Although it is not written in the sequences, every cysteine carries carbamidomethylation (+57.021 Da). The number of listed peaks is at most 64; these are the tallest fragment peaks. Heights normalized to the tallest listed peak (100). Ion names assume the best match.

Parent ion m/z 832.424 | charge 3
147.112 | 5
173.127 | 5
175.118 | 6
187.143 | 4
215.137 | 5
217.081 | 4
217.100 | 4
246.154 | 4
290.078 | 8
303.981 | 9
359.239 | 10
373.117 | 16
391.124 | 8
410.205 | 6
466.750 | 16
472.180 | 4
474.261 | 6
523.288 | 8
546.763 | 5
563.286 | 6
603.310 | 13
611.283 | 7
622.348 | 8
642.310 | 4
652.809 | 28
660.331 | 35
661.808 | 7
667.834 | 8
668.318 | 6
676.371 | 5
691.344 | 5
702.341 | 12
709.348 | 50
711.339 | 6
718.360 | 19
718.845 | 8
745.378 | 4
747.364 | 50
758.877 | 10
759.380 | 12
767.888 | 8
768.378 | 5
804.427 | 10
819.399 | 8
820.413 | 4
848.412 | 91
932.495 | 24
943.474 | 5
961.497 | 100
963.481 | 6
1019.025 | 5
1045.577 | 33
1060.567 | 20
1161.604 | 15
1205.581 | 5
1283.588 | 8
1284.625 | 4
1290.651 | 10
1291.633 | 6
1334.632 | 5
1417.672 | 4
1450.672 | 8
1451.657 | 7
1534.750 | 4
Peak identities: 175.12 -> y1+ +R | 246.15 -> y2+ +A | 359.24 -> y3+ +L | 474.26 -> y4+ +D | 603.31 -> y5+ +E | 660.33 -> y6+ +G | 747.36 -> y7+ +S | 848.41 -> y8+ +T | 961.50 -> y9+ +L | 1060.57 -> y10+ +V | 1161.60 -> y11+ +T | 1290.65 -> y12+ +E | 1450.67 -> y13+ +C | 563.29 -> b5+ | 676.37 -> b6+ +I | 804.43 -> b7+ +Q | 932.50 -> b8+ +Q | 466.75 -> b8++ | 1045.58 -> b9+ +I | 523.29 -> b9++ | 1334.63 -> b11+ +CE | 667.83 -> b11++ | 718.36 -> b12++ +T | 1534.75 -> b13+ +V | 767.89 -> b13++ | 642.31 -> y6-H2O+ | 943.47 -> y9-H2O+ | 1417.67 -> b12-H2O+ | 709.35 -> b12-H2O++ | 758.88 -> b13-H2O++ | 759.38 -> b13-NH3++ | 187.14 -> internal LT-CO | 215.14 -> internal LT | 290.08 -> internal CE | 373.12 -> internal CET-H2O | 391.12 -> internal CET
Candidates, best first:
#1 IPQSHIQQICETVLTSGEDLAR 99%
Calculated mass: 2494.2486 Da | Share of listed intensity explained: 77% | Bond coverage: 17 of 21 | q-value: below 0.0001 | From protein: Glutathione S-transferase LANCL1 (LANCL1, F1MVX2) | Protein positions: 174-195 | Residues the ladder does not order: I1-H5

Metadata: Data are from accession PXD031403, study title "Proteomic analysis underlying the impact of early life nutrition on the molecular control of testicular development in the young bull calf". Sampled organism(s): Bos taurus. The sample: material: testes parenchyma. The enzyme used for digestion was trypsin. Instrument and fragmentation method: Q Exactive, HCD.